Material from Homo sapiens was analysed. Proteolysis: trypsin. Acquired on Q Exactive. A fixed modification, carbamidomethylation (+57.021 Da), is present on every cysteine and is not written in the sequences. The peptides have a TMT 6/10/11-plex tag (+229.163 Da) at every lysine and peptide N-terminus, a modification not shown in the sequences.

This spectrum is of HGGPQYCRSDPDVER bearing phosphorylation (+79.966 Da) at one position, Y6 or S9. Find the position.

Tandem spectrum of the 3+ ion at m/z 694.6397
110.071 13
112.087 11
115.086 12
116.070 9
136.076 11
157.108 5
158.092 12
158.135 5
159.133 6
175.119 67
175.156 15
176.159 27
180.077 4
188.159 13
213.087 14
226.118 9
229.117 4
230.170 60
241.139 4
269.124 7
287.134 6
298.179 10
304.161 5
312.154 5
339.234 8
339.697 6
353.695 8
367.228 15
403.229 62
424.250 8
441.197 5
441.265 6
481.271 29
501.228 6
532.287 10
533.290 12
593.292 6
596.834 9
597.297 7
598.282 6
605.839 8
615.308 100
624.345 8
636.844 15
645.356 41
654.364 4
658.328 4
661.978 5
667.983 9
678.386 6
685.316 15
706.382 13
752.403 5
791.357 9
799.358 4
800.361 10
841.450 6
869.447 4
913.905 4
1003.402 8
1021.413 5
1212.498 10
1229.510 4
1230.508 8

Checked against b8++ at 593.292 and b6 at 869.447: S9 fits, no fit for Y6. With the modification at S9, the peptide reads HGGPQYCRS[Phospho]DPDVER.

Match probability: 99%
Labelled peaks:
- 110.071: H immonium
- 112.087: R-NH3 immonium
- 136.076: Y immonium
- 157.108: y1-H2O
- 158.092: y1-NH3
- 175.119: y1
- 213.087: int DP
- 226.118: int PQ
- 229.117: int VE
- 230.170: cleaved tag
- 241.139: b3++
- 287.134: y2-NH3
- 304.161: y2
- 312.154: int PDV
- 339.234: a1
- 353.695: b5++
- 367.228: b1
- 403.229: y3
- 424.250: b2
- 441.197: int PDVE
- 481.271: b3
- 501.228: y4-NH3
- 593.292: b8++
- 597.297: y5-H2O
- 598.282: y5-NH3
- 615.308: y5
- 661.978: p-H3PO4+++
- 678.386: a5
- 685.316: b10-H3PO4++
- 706.382: b5
- 791.357: b12-H3PO4++
- 799.358: y7-H3PO4
- 841.450: a6
- 869.447: b6